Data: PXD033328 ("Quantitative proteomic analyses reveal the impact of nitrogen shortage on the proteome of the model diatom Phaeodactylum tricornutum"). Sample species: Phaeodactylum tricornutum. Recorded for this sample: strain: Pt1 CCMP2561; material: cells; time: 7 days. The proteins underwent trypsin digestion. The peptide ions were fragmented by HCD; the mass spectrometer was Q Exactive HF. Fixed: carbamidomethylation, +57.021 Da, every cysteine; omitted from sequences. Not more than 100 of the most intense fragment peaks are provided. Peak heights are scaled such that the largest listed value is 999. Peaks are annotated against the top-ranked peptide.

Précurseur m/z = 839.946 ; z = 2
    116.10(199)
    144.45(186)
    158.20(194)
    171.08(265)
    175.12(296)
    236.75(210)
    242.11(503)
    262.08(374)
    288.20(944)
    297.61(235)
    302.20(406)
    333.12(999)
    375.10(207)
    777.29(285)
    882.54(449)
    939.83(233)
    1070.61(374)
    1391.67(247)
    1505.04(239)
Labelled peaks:
175.12  y1 +R
288.20  y2 +L
882.54  y8
1070.61  y10 +TS
262.08  b2 +TC
333.12  b3 +A
1391.67  b13
242.11  int. SPG
Candidate peptides:
1. TCALYTSPGLLVDLR (high)
Modified residues: only the fixed ones; Elemental formula: C74H123N19O23S; Monoisotopic mass: 1677.8760 Da; Bond coverage: 6 of 14; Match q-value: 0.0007; Source protein: AB hydrolase-1 domain-containing protein (PTTT1_LOCUS12336, A0A8J9X264); Protein positions: 76-90; Observed mass: 1677.877 Da